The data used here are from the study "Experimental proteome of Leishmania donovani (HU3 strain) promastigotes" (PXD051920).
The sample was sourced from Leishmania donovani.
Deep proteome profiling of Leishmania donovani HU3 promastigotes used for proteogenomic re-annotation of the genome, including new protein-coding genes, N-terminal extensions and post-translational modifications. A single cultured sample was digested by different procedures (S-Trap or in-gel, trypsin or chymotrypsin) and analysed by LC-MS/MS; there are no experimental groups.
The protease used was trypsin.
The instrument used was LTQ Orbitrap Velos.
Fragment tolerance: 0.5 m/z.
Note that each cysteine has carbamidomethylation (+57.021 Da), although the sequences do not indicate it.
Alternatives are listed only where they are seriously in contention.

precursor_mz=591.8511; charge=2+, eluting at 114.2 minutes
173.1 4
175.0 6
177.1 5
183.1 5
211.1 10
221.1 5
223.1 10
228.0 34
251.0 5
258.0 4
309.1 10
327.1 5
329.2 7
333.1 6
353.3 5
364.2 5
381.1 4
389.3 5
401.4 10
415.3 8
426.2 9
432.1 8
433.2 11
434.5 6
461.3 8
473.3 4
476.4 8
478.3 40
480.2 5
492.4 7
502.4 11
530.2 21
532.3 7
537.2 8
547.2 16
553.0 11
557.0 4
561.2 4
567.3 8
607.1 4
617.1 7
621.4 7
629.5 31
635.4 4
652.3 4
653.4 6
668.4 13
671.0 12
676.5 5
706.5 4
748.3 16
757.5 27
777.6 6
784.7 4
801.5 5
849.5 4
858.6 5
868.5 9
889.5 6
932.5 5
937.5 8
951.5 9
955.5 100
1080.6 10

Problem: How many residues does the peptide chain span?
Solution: Peptide length = 10 residues.

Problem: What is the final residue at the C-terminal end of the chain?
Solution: R, arginine.

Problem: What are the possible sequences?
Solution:
#1 LNPTQVELLR (99%)

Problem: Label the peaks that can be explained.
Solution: y1 = 175.0, y3 = 401.4, y4 = 530.2, y5 = 629.5, y6 = 757.5, y7 = 858.6, y8 = 955.5, y8++ = 478.3, b2 = 228.0, b4 = 426.2, b6 = 653.4, y8-H2O = 937.5, b2-NH3 = 211.1, b5-NH3 = 537.2, b6-H2O = 635.4

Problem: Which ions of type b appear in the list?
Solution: b2, b4 and b6.

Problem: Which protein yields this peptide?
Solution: Flagellar attachment zone protein 1 conserved domain-containing protein (CGC20_5430, A0A504XWS4), residues 3200 to 3209 (other genes whose proteins hold it: 3).

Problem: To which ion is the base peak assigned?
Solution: m/z 955.5 is due to y8, that is, the last 8 residues (PTQVELLR), charge 1+.